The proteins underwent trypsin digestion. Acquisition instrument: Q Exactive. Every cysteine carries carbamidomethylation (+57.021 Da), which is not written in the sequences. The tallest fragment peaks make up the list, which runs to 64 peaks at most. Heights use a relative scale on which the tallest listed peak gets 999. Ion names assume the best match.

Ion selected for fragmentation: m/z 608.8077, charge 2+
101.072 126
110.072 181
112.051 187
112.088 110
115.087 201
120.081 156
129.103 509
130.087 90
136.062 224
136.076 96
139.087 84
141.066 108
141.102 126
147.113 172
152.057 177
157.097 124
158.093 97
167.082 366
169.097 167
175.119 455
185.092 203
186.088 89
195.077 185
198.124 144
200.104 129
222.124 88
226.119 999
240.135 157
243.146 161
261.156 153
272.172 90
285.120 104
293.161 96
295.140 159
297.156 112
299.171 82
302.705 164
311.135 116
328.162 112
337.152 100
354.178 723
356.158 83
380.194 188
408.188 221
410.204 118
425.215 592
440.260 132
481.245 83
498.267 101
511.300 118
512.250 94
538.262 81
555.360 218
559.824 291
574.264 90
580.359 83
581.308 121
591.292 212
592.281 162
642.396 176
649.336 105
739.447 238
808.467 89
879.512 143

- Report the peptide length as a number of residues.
  A total of 11 residues.

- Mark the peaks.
  y1 +R 175.119, y5 555.360, y6 +S 642.396, y7 +P 739.447, b2 +(pyro)-QK 240.135, y1-NH3 158.093, y8-H3PO4 808.467, y9-H3PO4 879.512, y9-H3PO4(2+) 440.260, b2-H2O 222.124, b3-H2O 293.161, b4-H3PO4 380.194, parent-H3PO4(2+) 559.824, Imm-Q 101.072, Imm-R-NH3 112.088

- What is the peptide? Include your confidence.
  1. (pyro)-QKAS(ph)PSGPIIR (99%)

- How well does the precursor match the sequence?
  The mass error is -0.4 ppm, as the calculated m/z is 608.8079.

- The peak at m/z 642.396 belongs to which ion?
  m/z 642.396 is identified as y6, representing the last 6 residues (SGPIIR), charge 1+.

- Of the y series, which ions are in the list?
  y1, y5, y6 and y7.